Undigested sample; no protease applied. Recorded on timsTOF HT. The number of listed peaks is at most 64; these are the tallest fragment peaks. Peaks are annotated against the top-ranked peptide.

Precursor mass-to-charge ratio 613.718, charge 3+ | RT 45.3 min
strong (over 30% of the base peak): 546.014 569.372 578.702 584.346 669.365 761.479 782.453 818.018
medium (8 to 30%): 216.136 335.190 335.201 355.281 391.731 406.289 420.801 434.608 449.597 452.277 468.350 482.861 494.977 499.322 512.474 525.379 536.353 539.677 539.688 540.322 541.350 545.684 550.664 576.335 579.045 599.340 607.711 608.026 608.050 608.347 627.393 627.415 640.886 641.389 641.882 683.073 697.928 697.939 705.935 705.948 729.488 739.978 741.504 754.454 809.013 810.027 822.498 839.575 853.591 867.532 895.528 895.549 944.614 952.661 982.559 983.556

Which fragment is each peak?
SK internal = 216.136, b6 2+ = 335.190, b7 2+ = 391.731, b5 = 540.322, b11 2+ = 584.346, p-H2O 3+ = 607.711, p-NH3 3+ = 608.050, b12 2+ = 640.886, b6 = 669.365, y13-NH3 2+ = 705.935, y7 = 729.488, a7 = 754.454, b14 2+ = 761.479, b7 = 782.453, b15-H2O 2+ = 809.013, b15 2+ = 818.018, y8-H2O = 839.575, b8 = 895.528, y9 = 944.614, b9 = 982.559, b9 M+1 = 983.556

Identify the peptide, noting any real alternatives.
#1 RAALQELLSKGLIKLVS (prob. 99%)

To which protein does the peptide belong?
Small ribosomal subunit protein eS25 (Rps25, P62852), residues 85 to 101.

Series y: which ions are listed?
y7 and y9.